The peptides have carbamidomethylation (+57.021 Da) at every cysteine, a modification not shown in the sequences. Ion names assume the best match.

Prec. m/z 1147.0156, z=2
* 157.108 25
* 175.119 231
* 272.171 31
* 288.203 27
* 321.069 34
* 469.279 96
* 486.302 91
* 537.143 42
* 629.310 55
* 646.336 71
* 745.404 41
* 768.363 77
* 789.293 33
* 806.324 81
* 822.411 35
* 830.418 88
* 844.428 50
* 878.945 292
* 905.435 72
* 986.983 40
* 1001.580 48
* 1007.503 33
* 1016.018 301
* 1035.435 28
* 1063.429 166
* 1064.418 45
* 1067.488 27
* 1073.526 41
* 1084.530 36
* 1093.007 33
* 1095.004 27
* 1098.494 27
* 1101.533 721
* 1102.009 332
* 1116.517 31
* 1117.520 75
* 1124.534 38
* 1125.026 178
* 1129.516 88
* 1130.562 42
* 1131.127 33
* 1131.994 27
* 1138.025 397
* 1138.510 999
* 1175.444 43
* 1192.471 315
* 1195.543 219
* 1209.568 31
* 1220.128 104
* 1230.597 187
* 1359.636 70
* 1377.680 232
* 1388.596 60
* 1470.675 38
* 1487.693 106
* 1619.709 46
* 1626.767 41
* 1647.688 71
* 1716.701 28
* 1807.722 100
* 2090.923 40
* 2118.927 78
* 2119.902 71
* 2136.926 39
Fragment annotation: {"1138.510": "precursor-NH3++", "1192.471": "b9", "878.945": "y14++", "175.119": "y1", "1230.597": "y10", "1063.429": "b8", "1487.693": "y12", "1807.722": "b14", "469.279": "y4-NH3", "486.302": "y4", "806.324": "b6", "2118.927": "b17", "905.435": "y7", "646.336": "y5", "1647.688": "b13", "1359.636": "y11", "1388.596": "b11", "629.310": "y5-NH3", "1175.444": "b9-NH3", "537.143": "b4", "745.404": "y6", "1626.767": "y13-NH3", "2090.923": "a17", "986.983": "y16++", "1470.675": "y12-NH3", "1084.530": "y9-NH3", "822.411": "y13++", "321.069": "b2", "789.293": "b6-NH3", "1035.435": "a8", "288.203": "y2", "157.108": "y1-H2O"}
First choice: CCSELRQEEPVCVCPTLR (very high, 99%)
Modifications: only the fixed ones; Precursor mass error: +2.1 ppm; Explained intensity: 51%; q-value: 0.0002; Measured neutral mass: 2292.017 Da; Order not fixed by the main ion series: S3-E4, P10-V11, P15-T16

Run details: Species: Arabidopsis thaliana. The sample: strain: Columbia-0; material: germinating seeds; genotype: wild type; extract: total protein, chloroform/methanol precipitation, tryptic digest. The protein sample was treated with trypsin for digestion. For these measurements the instrument was Q Exactive HF and fragmentation was done by HCD.